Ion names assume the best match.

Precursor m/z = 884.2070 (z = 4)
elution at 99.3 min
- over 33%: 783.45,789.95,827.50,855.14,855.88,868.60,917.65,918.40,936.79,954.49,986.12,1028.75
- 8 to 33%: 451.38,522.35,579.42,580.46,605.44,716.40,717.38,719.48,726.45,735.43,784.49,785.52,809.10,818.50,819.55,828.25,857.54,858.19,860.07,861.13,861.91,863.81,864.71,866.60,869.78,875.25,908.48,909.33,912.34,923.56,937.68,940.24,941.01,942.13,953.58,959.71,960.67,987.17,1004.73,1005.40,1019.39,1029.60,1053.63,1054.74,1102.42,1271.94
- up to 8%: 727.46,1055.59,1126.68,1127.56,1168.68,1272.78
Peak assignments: 451.38 (y1), 522.35 (y2), 579.42 (y3), 726.45 (y4), 783.45 (y5), 953.58 (y7), 1054.74 (y8), 818.50 (y13++), 855.14 (y21+++), 716.40 (b4), 809.10 (b12++), 857.54 (b13++), 827.50 (b20+++), 917.65 (b23+++), 936.79 (b24+++), 1004.73 (b26+++), 954.49 (b7-NH3), 1102.42 (b18++ or b8), 580.46 (y3 isotope), 717.38 (b4 isotope), 727.46 (y4 isotope), 784.49 (y5 isotope), 1055.59 (y8 isotope)
Candidate: [+304.2071]-APQDPASMPC[+57.0215]TRPPSAPHYLTAVGM[+15.9949]GAK[+304.2071] via the M+1 peak (0.75); alternatively [+304.2071]-APQ[+0.9840]DPASMPC[+57.0215]TRPPSAPHYLTAVGM[+15.9949]GAK[+304.2071] (0.10)
Protein: Ephrin type-A receptor 2 (EPHA2, P29317)
Taxon: Homo sapiens
Neutral mass: 3532.799 Da (M+1 peak)

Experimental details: The origin of the sample is Homo sapiens. The sample: strain: HEK293A; material: cells; extract: streptavidin pulldown of biotinylated proteins; multiplexed conditions: Galphaq(Q209L)-TurboID, Galphaq(wild type)-TurboID, TurboID-CaaX control. The protein sample was treated with trypsin for digestion. For these measurements the instrument was Orbitrap Fusion and fragmentation was done by CID. Fragment masses are of low resolution, good to about 0.5 m/z.